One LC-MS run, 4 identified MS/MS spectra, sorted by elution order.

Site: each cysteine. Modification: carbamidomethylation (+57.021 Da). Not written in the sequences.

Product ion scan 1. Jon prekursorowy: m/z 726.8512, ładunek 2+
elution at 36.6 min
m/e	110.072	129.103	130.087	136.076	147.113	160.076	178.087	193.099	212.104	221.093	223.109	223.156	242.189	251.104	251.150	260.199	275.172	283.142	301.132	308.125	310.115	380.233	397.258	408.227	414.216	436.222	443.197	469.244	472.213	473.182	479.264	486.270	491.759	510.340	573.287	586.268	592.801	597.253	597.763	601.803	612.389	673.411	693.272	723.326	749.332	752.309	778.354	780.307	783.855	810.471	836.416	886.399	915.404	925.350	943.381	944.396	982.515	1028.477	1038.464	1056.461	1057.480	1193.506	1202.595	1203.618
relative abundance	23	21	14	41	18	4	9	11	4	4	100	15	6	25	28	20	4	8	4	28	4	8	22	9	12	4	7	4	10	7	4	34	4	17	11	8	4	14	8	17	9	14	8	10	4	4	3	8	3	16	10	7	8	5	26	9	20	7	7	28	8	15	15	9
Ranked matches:
1. SYGYGDHYIHIK - 0.99
Elemental formula: C68H93N17O19
Peaks accounted for:
ion	m/z
y1	147.113
y2	260.199
y3	397.258
y4	510.340
y5	673.411
y6	810.471
y8	982.515
y8 2+	491.759
y9 2+	573.287
y10	1202.595
y10 2+	601.803
b2	251.104
b3	308.125
b7	780.307
b9	1056.461
b10	1193.506
b10 2+	597.253
y1-H2O	129.103
y1-NH3	130.087
y2-H2O	242.189
y3-NH3	380.233
y10-H2O 2+	592.801
b8-H2O	925.350
a2	223.109
internal YG-CO	193.099
internal YG	221.093
internal IH-CO	223.156
internal IH	251.150
internal HY	301.132
internal GDH	310.115
internal HYI	414.216
internal YGDH	473.182
Imm-H	110.072
Imm-Y	136.076

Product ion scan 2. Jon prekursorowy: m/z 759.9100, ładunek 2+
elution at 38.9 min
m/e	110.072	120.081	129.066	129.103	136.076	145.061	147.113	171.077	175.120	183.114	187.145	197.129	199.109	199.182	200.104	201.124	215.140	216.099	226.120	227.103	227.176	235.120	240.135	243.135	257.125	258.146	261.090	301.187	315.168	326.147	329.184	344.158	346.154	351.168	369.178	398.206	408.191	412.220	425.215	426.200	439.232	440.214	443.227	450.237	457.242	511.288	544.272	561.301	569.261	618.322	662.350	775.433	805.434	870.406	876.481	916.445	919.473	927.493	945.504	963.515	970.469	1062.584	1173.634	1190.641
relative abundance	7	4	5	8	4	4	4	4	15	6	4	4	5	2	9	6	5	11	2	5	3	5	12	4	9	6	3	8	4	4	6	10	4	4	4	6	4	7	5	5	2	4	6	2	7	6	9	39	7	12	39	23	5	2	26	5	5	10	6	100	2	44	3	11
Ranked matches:
1. LSGAQVSTITPTSTR - 0.99
Elemental formula: C63H111N19O24
Peaks accounted for:
ion	m/z
y1	175.120
y5	561.301
y6	662.350
y7	775.433
y8	876.481
y9	963.515
y10	1062.584
y11	1190.641
b2	201.124
b3	258.146
b4	329.184
b5	457.242
y5-NH3	544.272
y9-H2O	945.504
b2-H2O	183.114
b3-H2O	240.135
b5-H2O	439.232
b5-NH3	440.214
a4	301.187
internal GA	129.066
internal SG	145.061
internal TI-CO	187.145
internal TI-H2O	197.129
internal TP	199.109
internal AQ	200.104
internal TI	215.140
internal SGA	216.099
internal GAQ	257.125
internal QVS	315.168
internal SGAQ	344.158

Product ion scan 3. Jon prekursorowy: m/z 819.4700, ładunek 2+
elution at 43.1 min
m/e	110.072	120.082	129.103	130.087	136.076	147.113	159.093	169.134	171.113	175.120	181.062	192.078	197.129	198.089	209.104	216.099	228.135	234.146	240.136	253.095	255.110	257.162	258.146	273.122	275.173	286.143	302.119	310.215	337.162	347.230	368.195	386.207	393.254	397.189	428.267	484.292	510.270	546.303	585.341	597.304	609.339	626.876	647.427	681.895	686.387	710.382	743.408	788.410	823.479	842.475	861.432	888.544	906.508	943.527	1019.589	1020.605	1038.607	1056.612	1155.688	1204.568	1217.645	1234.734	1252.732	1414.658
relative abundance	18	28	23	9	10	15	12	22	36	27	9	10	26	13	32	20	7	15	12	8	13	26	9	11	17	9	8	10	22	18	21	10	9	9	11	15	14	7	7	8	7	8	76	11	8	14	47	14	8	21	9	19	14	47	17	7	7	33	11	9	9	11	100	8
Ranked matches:
1. IGSQPVLTVGTTHISK - 0.99
Elemental formula: C72H124N20O23
Peaks accounted for:
ion	m/z
y1	147.113
y2	234.146
y3	347.230
y4	484.292
y5	585.341
y6	686.387
y7	743.408
y8	842.475
y9	943.527
y10	1056.612
y11	1155.688
y12	1252.732
y12 2+	626.876
b2	171.113
b3	258.146
b4	386.207
y1-H2O	129.103
y1-NH3	130.087
y10-H2O	1038.607
y12-H2O	1234.734
y13-H2O 2+	681.895
b3-H2O	240.136
b4-H2O	368.195
internal PV-CO	169.134
internal PV	197.129
internal SQ-H2O	198.089
internal SQ	216.099
internal GSQ-H2O	255.110
internal GSQ	273.122
internal PVL	310.215
internal GTTH	397.189
Imm-H	110.072

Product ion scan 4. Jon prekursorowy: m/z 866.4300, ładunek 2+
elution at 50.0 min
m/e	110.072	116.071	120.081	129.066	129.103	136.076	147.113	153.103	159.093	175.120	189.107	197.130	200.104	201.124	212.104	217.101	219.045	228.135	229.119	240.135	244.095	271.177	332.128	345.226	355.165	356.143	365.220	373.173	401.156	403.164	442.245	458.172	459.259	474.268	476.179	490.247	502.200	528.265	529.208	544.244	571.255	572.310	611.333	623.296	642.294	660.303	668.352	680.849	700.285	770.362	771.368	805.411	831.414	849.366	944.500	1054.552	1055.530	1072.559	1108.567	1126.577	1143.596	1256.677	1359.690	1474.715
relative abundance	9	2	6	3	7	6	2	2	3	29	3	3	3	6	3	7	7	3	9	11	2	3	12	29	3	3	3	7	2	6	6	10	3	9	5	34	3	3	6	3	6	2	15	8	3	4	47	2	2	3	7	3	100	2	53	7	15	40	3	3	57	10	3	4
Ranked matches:
1. SLDCLAQIYGHEGLR - 0.99
Elemental formula: C74H118N22O24S
Peaks accounted for:
ion	m/z
y1	175.120
y3	345.226
y4	474.268
y5	611.333
y6	668.352
y7	831.414
y8	944.500
y9	1072.559
y10	1143.596
y11	1256.677
b2	201.124
b4	476.179
b6	660.303
y2-NH3	271.177
y9-H2O	1054.552
y9-NH3	1055.530
y9-NH3 2+	528.265
y10-NH3	1126.577
b4-H2O	458.172
b5-H2O	571.255
b6-H2O	642.294
b7-H2O	770.362
internal AQ	200.104
internal LD	229.119
Imm-H	110.072
Imm-Y	136.076

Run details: Material from Homo sapiens was analysed. Fragmentation used: HCD.